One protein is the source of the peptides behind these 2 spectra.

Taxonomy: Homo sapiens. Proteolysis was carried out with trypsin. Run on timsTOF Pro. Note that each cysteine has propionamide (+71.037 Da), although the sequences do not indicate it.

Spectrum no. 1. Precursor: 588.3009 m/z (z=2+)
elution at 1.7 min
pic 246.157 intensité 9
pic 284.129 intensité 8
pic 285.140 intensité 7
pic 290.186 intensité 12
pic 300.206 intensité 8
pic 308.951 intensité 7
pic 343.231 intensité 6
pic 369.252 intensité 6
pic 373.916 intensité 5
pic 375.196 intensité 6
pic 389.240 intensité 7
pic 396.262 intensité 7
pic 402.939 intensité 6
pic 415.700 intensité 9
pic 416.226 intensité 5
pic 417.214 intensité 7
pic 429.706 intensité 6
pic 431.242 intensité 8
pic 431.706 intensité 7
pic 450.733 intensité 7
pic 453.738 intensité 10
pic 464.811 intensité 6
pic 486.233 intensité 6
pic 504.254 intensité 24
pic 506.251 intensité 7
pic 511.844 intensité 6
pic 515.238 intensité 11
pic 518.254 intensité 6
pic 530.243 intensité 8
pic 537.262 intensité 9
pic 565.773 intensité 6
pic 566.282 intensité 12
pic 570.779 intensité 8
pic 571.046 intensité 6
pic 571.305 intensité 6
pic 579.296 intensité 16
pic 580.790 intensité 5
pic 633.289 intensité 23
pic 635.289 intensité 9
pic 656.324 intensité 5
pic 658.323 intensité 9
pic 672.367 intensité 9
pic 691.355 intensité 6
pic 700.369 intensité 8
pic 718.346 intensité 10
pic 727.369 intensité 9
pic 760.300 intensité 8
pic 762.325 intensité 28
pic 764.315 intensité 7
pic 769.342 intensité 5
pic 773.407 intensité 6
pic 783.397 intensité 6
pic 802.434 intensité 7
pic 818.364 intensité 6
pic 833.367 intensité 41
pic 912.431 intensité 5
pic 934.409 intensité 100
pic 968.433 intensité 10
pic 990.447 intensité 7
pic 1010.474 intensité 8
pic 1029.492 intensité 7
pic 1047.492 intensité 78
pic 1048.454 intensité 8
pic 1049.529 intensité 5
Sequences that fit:
#1 KLTAEEEEAR [99%]
Assignments:
pic 246.157 intensité 9 [y2]
pic 284.129 intensité 8 [unassigned]
pic 285.140 intensité 7 [unassigned]
pic 290.186 intensité 12 [unassigned]
pic 300.206 intensité 8 [unassigned]
pic 308.951 intensité 7 [unassigned]
pic 343.231 intensité 6 [b3]
pic 369.252 intensité 6 [unassigned]
pic 373.916 intensité 5 [unassigned]
pic 375.196 intensité 6 [y3]
pic 389.240 intensité 7 [unassigned]
pic 396.262 intensité 7 [b4-H2O]
pic 402.939 intensité 6 [unassigned]
pic 415.700 intensité 9 [unassigned]
pic 416.226 intensité 5 [unassigned]
pic 417.214 intensité 7 [unassigned]
pic 429.706 intensité 6 [unassigned]
pic 431.242 intensité 8 [unassigned]
pic 431.706 intensité 7 [unassigned]
pic 450.733 intensité 7 [unassigned]
pic 453.738 intensité 10 [unassigned]
pic 464.811 intensité 6 [unassigned]
pic 486.233 intensité 6 [y4-H2O]
pic 504.254 intensité 24 [unassigned]
pic 506.251 intensité 7 [unassigned]
pic 511.844 intensité 6 [unassigned]
pic 515.238 intensité 11 [y9-H2O++]
pic 518.254 intensité 6 [unassigned]
pic 530.243 intensité 8 [unassigned]
pic 537.262 intensité 9 [unassigned]
pic 565.773 intensité 6 [unassigned]
pic 566.282 intensité 12 [unassigned]
pic 570.779 intensité 8 [unassigned]
pic 571.046 intensité 6 [unassigned]
pic 571.305 intensité 6 [unassigned]
pic 579.296 intensité 16 [precursor-H2O++]
pic 580.790 intensité 5 [unassigned]
pic 633.289 intensité 23 [y5]
pic 635.289 intensité 9 [unassigned]
pic 656.324 intensité 5 [unassigned]
pic 658.323 intensité 9 [unassigned]
pic 672.367 intensité 9 [b6]
pic 691.355 intensité 6 [unassigned]
pic 700.369 intensité 8 [unassigned]
pic 718.346 intensité 10 [unassigned]
pic 727.369 intensité 9 [unassigned]
pic 760.300 intensité 8 [unassigned]
pic 762.325 intensité 28 [y6]
pic 764.315 intensité 7 [unassigned]
pic 769.342 intensité 5 [unassigned]
pic 773.407 intensité 6 [unassigned]
pic 783.397 intensité 6 [b7-H2O]
pic 802.434 intensité 7 [unassigned]
pic 818.364 intensité 6 [unassigned]
pic 833.367 intensité 41 [y7]
pic 912.431 intensité 5 [b8-H2O]
pic 934.409 intensité 100 [y8]
pic 968.433 intensité 10 [unassigned]
pic 990.447 intensité 7 [unassigned]
pic 1010.474 intensité 8 [unassigned]
pic 1029.492 intensité 7 [y9-H2O]
pic 1047.492 intensité 78 [y9]
pic 1048.454 intensité 8 [unassigned]
pic 1049.529 intensité 5 [unassigned]

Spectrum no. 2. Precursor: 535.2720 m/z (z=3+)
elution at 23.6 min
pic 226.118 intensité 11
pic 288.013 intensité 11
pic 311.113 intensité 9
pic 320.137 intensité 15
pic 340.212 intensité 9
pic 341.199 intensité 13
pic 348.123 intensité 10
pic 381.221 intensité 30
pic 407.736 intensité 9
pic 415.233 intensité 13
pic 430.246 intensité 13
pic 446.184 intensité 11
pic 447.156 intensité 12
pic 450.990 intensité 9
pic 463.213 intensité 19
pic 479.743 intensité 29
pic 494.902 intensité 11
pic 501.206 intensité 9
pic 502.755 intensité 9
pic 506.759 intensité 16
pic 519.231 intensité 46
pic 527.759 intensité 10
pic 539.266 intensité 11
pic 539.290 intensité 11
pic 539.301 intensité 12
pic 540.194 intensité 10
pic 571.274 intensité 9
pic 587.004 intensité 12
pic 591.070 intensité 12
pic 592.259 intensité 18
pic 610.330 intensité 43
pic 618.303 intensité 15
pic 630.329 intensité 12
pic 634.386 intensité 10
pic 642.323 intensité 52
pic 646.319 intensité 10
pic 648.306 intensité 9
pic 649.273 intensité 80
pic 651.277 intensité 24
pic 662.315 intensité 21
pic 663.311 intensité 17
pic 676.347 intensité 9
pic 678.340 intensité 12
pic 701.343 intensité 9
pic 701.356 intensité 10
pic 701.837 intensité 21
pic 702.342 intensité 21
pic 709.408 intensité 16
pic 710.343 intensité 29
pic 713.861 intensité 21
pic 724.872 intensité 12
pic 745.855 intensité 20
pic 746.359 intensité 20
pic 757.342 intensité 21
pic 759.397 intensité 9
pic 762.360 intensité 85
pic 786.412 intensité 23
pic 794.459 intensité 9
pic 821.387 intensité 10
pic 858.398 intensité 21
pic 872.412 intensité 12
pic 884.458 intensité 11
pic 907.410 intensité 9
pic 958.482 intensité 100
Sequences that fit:
#1 IAEM[Oxidation]GKPVLGENCR [99%]
Assignments:
pic 226.118 intensité 11 [unassigned]
pic 288.013 intensité 11 [unassigned]
pic 311.113 intensité 9 [unassigned]
pic 320.137 intensité 15 [unassigned]
pic 340.212 intensité 9 [unassigned]
pic 341.199 intensité 13 [unassigned]
pic 348.123 intensité 10 [int AEM[Oxidation]]
pic 381.221 intensité 30 [unassigned]
pic 407.736 intensité 9 [unassigned]
pic 415.233 intensité 13 [unassigned]
pic 430.246 intensité 13 [unassigned]
pic 446.184 intensité 11 [y3-NH3]
pic 447.156 intensité 12 [unassigned]
pic 450.990 intensité 9 [unassigned]
pic 463.213 intensité 19 [y3]
pic 479.743 intensité 29 [y8++]
pic 494.902 intensité 11 [unassigned]
pic 501.206 intensité 9 [unassigned]
pic 502.755 intensité 9 [unassigned]
pic 506.759 intensité 16 [unassigned]
pic 519.231 intensité 46 [unassigned]
pic 527.759 intensité 10 [unassigned]
pic 539.266 intensité 11 [unassigned]
pic 539.290 intensité 11 [unassigned]
pic 539.301 intensité 12 [unassigned]
pic 540.194 intensité 10 [unassigned]
pic 571.274 intensité 9 [unassigned]
pic 587.004 intensité 12 [unassigned]
pic 591.070 intensité 12 [unassigned]
pic 592.259 intensité 18 [y4]
pic 610.330 intensité 43 [unassigned]
pic 618.303 intensité 15 [unassigned]
pic 630.329 intensité 12 [unassigned]
pic 634.386 intensité 10 [unassigned]
pic 642.323 intensité 52 [unassigned]
pic 646.319 intensité 10 [b6]
pic 648.306 intensité 9 [unassigned]
pic 649.273 intensité 80 [y5]
pic 651.277 intensité 24 [unassigned]
pic 662.315 intensité 21 [unassigned]
pic 663.311 intensité 17 [unassigned]
pic 676.347 intensité 9 [unassigned]
pic 678.340 intensité 12 [y12-CH4SO++]
pic 701.343 intensité 9 [y12-H2O++]
pic 701.356 intensité 10 [unassigned]
pic 701.837 intensité 21 [y12-NH3++]
pic 702.342 intensité 21 [y12-NH3++ isotope]
pic 709.408 intensité 16 [unassigned]
pic 710.343 intensité 29 [y12++]
pic 713.861 intensité 21 [y13-CH4SO++]
pic 724.872 intensité 12 [unassigned]
pic 745.855 intensité 20 [y13++]
pic 746.359 intensité 20 [y13++ isotope]
pic 757.342 intensité 21 [unassigned]
pic 759.397 intensité 9 [unassigned]
pic 762.360 intensité 85 [y6]
pic 786.412 intensité 23 [unassigned]
pic 794.459 intensité 9 [unassigned]
pic 821.387 intensité 10 [unassigned]
pic 858.398 intensité 21 [unassigned]
pic 872.412 intensité 12 [unassigned]
pic 884.458 intensité 11 [unassigned]
pic 907.410 intensité 9 [unassigned]
pic 958.482 intensité 100 [y8]

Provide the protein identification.
Sodium/calcium exchanger 2 (SLC8A2, Q9UPR5).

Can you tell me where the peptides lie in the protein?
KLTAEEEEAR (634-643), IAEMGKPVLGENCR (645-658).

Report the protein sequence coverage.
Coverage = 24/921 residues = 3%.